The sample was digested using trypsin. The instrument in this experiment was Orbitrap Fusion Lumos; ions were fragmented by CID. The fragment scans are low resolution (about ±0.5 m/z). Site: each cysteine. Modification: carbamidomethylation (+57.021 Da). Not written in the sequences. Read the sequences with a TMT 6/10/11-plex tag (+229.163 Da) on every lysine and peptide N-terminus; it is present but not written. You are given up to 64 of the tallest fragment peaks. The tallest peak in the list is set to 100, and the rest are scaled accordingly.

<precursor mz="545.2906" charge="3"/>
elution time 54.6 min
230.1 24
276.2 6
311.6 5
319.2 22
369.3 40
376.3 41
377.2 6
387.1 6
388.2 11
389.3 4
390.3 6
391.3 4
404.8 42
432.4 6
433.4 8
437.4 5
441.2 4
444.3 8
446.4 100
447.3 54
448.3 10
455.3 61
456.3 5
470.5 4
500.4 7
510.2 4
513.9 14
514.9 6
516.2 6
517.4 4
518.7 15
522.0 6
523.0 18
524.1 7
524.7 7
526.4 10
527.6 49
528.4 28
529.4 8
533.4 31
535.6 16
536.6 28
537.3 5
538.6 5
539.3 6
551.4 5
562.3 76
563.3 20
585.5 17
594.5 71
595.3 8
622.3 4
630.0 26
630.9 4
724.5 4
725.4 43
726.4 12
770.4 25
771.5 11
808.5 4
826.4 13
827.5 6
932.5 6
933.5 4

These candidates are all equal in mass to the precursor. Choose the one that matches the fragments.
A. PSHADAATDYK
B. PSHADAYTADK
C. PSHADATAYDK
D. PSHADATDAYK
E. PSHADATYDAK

PSHADATYDAK, labeled E.

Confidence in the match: confident, 99%
Assignments: 376.3 (y1), 447.3 (y2), 562.3 (y3), 725.4 (y4), 826.4 (y5), 551.4 (b3), 276.2 (b3^2+), 622.3 (b4), 369.3 (b5^2+), 404.8 (b6^2+), 455.3 (b7^2+), 536.6 (b8^2+), 594.5 (b9^2+), 630.0 (b10^2+), 446.4 (b7-H2O^2+), 585.5 (b9-H2O^2+), 533.4 (b3-H2O or y8-H2O^2+), 377.2 (y1 isotope), 448.3 (y2 isotope), 563.3 (y3 isotope), 726.4 (y4 isotope), 827.5 (y5 isotope)